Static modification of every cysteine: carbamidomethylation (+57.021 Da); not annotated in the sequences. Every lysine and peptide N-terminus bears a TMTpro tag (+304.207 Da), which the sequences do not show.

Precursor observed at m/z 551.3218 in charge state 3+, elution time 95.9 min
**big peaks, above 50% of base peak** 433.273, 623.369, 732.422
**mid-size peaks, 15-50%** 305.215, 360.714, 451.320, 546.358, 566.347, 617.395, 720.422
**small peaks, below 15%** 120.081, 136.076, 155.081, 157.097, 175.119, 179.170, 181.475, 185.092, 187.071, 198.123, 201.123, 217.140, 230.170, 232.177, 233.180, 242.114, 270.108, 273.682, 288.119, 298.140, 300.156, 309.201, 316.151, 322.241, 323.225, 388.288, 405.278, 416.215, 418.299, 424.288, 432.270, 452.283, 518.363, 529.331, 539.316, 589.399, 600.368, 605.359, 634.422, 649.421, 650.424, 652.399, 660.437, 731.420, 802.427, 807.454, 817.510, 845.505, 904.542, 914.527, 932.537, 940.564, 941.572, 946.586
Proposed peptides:
* QIADLSPGDK | 0.99
Molecular formula: C60[13C]14H124N14[15N]4O23
Matched intensity: 85%
Source protein: NCK-interacting protein with SH3 domain (Nckipsd, Q9ESJ4)
Species: Mus musculus
Observed mass: 1650.944 Da
Stretches of unproven order: none
Ion assignments: b_4 732.422; b_1 433.273; y_3 623.369; y_1 451.320; b_2 546.358; y_4 720.422; y_4²⁺ 360.714; y_2 566.347; intact tag 305.215; b_3 617.395; b_5 845.505; a_1 405.278; int(LS) 201.123; a_2 518.363; int(PG) 155.081; int(PGD) 270.108; b_6 932.537; b_6-H2O 914.527; y_5 807.454; int(AD) 187.071; int(SP-CO) 157.097; int(IAD) 300.156; a_5 817.510; a_6 904.542; int(SP) 185.092; b_2-NH3 529.331; int(DLS-H2O) 298.140; int(DLS) 316.151; b_3-NH3 600.368; y_3-H2O 605.359; a_3 589.399; int(SPG) 242.114

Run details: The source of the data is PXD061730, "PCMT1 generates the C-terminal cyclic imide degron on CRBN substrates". The study covers Homo sapiens and Mus musculus. Sample details: run type: fraction series; material: hippocampus; tmt channels: wild type and Crbn knockout mice (4 each); fraction: 4. Proteolytic enzyme: trypsin. Recorded with HCD fragmentation (instrument: Orbitrap Eclipse).